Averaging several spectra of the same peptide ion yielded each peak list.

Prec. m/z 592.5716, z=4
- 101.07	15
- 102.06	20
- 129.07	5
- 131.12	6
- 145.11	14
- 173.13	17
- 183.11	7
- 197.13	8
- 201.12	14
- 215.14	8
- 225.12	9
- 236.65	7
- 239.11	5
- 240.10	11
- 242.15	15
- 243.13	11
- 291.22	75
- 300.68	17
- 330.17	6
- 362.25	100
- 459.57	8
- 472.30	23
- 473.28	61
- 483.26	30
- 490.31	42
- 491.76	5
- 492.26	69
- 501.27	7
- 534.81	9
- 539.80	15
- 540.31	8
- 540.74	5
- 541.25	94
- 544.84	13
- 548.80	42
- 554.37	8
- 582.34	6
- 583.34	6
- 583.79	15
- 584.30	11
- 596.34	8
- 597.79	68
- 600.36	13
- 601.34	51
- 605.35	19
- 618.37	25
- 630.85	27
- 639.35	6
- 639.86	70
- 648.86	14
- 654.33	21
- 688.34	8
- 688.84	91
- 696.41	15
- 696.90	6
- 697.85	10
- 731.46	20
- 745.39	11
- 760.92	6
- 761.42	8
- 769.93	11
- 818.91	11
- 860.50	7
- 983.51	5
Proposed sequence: (+144.10)-K(+144.10)HS(+79.97)STGDLLSIELQQAK(+144.10), 0.40 or (+144.10)-K(+144.10)HSS(+79.97)TGDLLSIELQQAK(+144.10), 0.40 or (+144.10)-K(+144.10)HSST(+79.97)GDLLSIELQQAK(+144.10), 0.20
The fragments leave the site open.
From protein: Roquin-2 (Rc3h2, P0C090) | Location: 978-994
Assignments for the first candidate:
ion	m/z
Imm-Q	101.07
Imm-E	102.06
tag ion	145.11
LS-CO internal	173.13
LS-H2O internal	183.11
LS internal	201.12
IE-CO internal	215.14
IE-H2O internal	225.12
LQ internal	242.15
IE internal	243.13
y1	291.22
SIE internal	330.17
y2	362.25
y3-H2O	472.30
y3-NH3	473.28
y3	490.31
b7-H3PO4++	492.26
b7++	541.25
b8-H3PO4++	548.80
b2	554.37
b8++	597.79
y4-H2O	600.36
y4-NH3	601.34
b9-H3PO4++	605.35
y4	618.37
b10-H3PO4++	648.86
b9++	654.33
b10-H2O++	688.84
b10++	697.85
y5	731.46
b11-H2O++	745.39
b12-H3PO4++	769.93
b12++	818.91
y6	860.50
b7-H3PO4	983.51

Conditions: The sample material stems from Mus musculus. Spectra were acquired by HCD fragmentation.